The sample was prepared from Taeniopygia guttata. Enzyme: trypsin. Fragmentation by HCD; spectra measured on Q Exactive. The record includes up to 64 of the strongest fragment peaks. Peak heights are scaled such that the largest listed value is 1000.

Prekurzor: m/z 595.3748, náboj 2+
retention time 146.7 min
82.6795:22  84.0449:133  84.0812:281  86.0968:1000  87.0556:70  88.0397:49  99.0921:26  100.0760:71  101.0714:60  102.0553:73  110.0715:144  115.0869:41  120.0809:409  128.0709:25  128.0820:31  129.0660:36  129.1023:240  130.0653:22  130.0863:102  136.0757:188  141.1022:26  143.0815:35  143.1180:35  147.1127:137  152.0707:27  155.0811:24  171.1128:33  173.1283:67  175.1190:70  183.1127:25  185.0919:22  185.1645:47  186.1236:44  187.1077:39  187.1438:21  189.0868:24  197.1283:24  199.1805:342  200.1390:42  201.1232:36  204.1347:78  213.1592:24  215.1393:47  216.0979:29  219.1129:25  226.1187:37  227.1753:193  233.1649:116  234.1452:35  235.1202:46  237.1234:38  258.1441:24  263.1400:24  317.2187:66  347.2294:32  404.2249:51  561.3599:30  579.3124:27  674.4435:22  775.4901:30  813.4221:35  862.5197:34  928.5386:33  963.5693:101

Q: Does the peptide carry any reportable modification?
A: No, none to report.

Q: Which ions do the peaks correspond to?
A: 84.0812 is imm K-NH3, 86.0968 is imm L/I, 129.1023 is y1-H2O, 130.0863 is y1-NH3, 147.1127 is y1, 199.1805 is a2, 227.1753 is b2, 234.1452 is y2, 347.2294 is y3, 561.3599 is y5, 674.4435 is y6, 775.4901 is y7, 862.5197 is y8, 963.5693 is y9

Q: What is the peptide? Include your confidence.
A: LLTSTLTLLSK
Probability correct: 99%
Could also be: -